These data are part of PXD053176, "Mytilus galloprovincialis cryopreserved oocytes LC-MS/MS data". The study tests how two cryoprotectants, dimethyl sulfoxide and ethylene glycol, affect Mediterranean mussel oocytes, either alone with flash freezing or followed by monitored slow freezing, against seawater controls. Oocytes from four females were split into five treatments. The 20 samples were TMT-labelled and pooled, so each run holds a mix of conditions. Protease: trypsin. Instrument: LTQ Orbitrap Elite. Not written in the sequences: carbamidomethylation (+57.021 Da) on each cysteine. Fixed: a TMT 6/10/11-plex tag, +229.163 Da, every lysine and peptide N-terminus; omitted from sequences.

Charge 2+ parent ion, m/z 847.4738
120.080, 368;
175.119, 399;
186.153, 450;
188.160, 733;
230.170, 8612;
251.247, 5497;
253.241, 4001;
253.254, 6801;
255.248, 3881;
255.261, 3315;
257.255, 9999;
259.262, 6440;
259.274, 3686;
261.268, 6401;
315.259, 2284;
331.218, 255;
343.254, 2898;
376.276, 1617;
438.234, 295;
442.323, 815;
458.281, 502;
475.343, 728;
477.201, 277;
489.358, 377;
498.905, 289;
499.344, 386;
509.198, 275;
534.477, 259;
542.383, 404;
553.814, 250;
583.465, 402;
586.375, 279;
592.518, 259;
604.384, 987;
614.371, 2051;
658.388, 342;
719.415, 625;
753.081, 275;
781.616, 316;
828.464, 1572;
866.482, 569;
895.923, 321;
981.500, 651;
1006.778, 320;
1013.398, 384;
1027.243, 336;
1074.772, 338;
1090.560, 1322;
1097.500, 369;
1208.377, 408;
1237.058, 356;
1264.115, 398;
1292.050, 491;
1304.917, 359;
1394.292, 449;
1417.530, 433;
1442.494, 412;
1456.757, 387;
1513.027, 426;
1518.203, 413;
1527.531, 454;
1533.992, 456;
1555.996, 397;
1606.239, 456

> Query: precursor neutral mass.
Computed: 1692.933 Da. Method: (m/z − 1.00728) × 2.

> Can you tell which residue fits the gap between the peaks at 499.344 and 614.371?
A difference of 115.027 is observed; it matches aspartate (D), residue mass 115.027.

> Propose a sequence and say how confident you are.
LVGDVDFDEVK
Confidence: 0.99
Next best: none

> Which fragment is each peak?
y1 +K = 376.276 | y2 +V = 475.343 | y3 +E = 604.384 | y4 +D = 719.415 | y5 +F = 866.482 | y6 +D = 981.500 | b1 +L = 343.254 | b2 +V = 442.323 | b3 +G = 499.344 | b4 +D = 614.371 | b6 +VD = 828.464 | b8 +FD = 1090.560 | y3-H2O = 586.375 | a1 = 315.259 | Imm-F = 120.080 | tag ion = 230.170